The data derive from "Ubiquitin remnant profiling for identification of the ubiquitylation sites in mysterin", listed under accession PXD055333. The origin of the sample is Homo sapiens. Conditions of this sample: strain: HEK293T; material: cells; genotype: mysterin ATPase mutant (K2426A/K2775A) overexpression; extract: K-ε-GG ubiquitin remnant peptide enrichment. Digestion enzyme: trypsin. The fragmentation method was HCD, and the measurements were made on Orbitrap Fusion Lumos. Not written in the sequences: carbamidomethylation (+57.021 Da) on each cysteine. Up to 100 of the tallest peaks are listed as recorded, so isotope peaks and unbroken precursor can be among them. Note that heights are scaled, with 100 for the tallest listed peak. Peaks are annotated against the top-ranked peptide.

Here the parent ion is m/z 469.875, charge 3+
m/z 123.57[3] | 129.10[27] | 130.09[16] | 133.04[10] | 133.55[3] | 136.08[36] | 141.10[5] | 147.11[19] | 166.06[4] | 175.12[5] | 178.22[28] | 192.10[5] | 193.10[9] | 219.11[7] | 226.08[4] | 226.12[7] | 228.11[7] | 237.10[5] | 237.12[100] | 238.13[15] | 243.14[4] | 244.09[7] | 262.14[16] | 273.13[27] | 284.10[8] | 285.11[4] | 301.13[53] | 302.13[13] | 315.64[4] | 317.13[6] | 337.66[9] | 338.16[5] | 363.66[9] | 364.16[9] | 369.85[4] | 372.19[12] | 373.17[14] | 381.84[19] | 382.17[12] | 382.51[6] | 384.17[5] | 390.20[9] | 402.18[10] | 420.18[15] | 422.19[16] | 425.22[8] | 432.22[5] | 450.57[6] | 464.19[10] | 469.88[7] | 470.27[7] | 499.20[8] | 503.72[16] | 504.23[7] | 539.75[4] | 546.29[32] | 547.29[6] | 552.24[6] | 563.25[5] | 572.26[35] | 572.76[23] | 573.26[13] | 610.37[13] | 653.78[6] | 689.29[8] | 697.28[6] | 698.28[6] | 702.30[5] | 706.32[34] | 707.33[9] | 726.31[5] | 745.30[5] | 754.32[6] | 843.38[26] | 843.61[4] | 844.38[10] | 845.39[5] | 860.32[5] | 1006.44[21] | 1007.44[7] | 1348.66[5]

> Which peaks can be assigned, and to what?
129.10 -> y1-H2O; 130.09 -> y1-NH3; 133.04 -> immonium C(cam); 136.08 -> immonium Y; 147.11 -> y1; 237.12 -> a2; 238.13 -> a2 13C; 244.09 -> int(QD); 262.14 -> y2; 273.13 -> int(YH-CO); 301.13 -> int(YH); 302.13 -> int(YH) 13C; 317.13 -> int(CGV); 372.19 -> y3-H2O; 373.17 -> y3-NH3; 381.84 -> y9+++; 382.17 -> y9+++ 13C; 382.51 -> y9+++ 13C2; 384.17 -> b3-H2O; 390.20 -> y3; 402.18 -> b3; 422.19 -> y7++; 464.19 -> int(YHY); 469.88 -> precursor+++; 503.72 -> y8++; 504.23 -> y8++ 13C; 546.29 -> y5; 547.29 -> y5 13C; 563.25 -> y9-H2O++; 572.26 -> y9++; 572.76 -> y9++ 13C; 573.26 -> y9++ 13C2; 653.78 -> y10++; 689.29 -> y6-NH3; 702.30 -> b5; 706.32 -> y6; 707.33 -> y6 13C; 843.38 -> y7; 844.38 -> y7 13C; 845.39 -> y7 13C2; 1006.44 -> y8; 1007.44 -> y8 13C

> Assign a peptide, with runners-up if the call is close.
TYHYHCGVQDK
Reliability: 99%